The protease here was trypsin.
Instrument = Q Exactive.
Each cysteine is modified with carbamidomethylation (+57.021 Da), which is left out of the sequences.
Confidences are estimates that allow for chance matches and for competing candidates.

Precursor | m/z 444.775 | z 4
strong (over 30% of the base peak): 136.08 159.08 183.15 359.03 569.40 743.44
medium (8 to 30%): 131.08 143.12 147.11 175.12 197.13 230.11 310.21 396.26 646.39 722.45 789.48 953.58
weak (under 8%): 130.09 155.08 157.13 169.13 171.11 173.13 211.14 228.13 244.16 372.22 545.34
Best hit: TGAVVKGPIPLPTKIER
Match confidence: high
Modifications: none; Bonds covered: 7 of 16; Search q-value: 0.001; Measured neutral mass: 1775.071 Da
Interpreted peaks: {"a2+": 131.08, "internal AV-CO": 143.12, "internal GP": 155.08, "b2+": 159.08, "internal AV": 171.11, "y1+": 175.12, "internal PI-CO": 183.15, "internal PI": 211.14, "internal GAV": 228.13, "b3+": 230.11, "y6++": 372.22, "internal KGPI": 396.26, "y4+": 545.34, "y5+": 646.39, "y6+": 743.44, "y8+": 953.58}